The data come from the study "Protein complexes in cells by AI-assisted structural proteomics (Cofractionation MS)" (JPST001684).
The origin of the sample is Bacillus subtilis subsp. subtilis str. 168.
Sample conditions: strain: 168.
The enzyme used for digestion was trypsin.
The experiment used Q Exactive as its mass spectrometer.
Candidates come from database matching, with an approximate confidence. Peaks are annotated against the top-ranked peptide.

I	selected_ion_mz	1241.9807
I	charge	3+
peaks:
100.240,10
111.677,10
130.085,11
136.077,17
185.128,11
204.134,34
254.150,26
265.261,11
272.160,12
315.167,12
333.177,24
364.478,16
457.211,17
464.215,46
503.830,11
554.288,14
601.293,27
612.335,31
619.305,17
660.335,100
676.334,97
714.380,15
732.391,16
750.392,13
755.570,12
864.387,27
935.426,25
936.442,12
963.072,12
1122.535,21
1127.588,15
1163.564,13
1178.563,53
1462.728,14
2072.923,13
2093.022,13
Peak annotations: {"y2 +GK": 204.134, "y3 +E": 333.177, "y4 +M": 464.215, "y6 +PV": 660.335, "y8 +GM(ox)": 864.387, "y9 +A": 935.426, "y12 +GSV": 1178.563, "y15 +GNI": 1462.728, "b3 +ASI": 272.160, "b7": 750.392, "y1-NH3": 130.085, "y3-H2O": 315.167, "b3-H2O": 254.150, "b6-H2O": 619.305, "b7-H2O": 732.391, "int AI": 185.128, "int PVME": 457.211, "immonium Y": 136.077}
Plausible peptides:
* ASIYTTISNSVAIVTDGTAILGLGNIGSVAGM(ox)PVMEGK - 0.90
PTMs: oxidation on M32; Formula: C161H271N41O55S2; Intensity explained: 57%; Bonds covered: 10 of 37; Organism: Bacillus subtilis; Measured neutral mass: 3722.920 Da